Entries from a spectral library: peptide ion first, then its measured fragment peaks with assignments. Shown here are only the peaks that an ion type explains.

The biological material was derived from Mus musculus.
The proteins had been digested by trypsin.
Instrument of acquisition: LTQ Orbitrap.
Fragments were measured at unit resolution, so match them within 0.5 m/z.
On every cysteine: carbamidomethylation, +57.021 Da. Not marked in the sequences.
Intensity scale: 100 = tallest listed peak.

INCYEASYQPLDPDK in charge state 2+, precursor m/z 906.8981
"684.48","100.0" y6
"1129.64","65.3" b9
"1454.74","43.9" b12
"1062.66","39.1" y9
"793.55","34.0" y13 2+
"1133.67","32.6" y10
"1455.76","27.7" b12 iso1
"1001.50","27.6" b8
"975.61","26.7" y8
"1130.63","25.6" b9 iso1
"1112.51","23.4" b9-NH3
"685.52","21.8" y6 iso1
"1134.67","18.4" y10 iso1
"1262.72","17.8" y11
"1339.73","17.1" b11
"1111.60","17.0" b9-H2O
"1263.86","15.6" y11 iso1
"1425.76","15.6" y12
"680.50","13.5" b5
"666.50","11.7" y6-H2O
Estimated confidence: 90%